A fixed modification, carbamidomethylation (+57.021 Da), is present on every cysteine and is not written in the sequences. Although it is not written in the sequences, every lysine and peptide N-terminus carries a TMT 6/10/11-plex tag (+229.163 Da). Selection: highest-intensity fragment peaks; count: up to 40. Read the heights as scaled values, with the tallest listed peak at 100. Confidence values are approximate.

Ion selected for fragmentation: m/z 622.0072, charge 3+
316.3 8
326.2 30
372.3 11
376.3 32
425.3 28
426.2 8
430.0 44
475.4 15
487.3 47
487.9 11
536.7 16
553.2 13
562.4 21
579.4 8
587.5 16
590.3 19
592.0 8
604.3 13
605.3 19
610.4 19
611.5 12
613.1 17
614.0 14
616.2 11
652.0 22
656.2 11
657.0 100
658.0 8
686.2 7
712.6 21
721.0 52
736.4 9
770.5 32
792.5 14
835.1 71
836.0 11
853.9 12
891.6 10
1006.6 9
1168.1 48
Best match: RELDDDVTESVK [almost certain, 99%]
Modified residues: only the fixed ones | Molecular formula: C73[13C]8H136N18[15N]2O29 | Calculated monoisotopic mass: 1862.9991 Da | Precursor error: +0.4 ppm | Share of listed intensity explained: 34% | Residues whose order the peaks leave open: R1-D4
Assignments:
  372.3 b4²⁺
  376.3 y1
  430.0 b5²⁺
  475.4 y2
  487.3 b6²⁺ or a2
  536.7 b7²⁺
  562.4 y3
  587.5 b8²⁺
  610.4 b3-H2O or y9-NH3²⁺
  616.2 precursor-H2O³⁺
  652.0 b9²⁺
  686.2 b10-H2O²⁺
  792.5 y5
  891.6 y6
  1006.6 y7

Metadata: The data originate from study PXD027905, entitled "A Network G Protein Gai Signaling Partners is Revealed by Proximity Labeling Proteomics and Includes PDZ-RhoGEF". Species of origin: Homo sapiens. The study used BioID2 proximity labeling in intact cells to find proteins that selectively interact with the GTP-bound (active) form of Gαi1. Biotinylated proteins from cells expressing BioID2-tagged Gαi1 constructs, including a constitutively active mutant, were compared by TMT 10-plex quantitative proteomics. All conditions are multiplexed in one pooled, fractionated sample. Digest: trypsin. Peptides were fragmented with CID and the spectra were recorded on Orbitrap Fusion. Fragment tolerance: 0.5 m/z.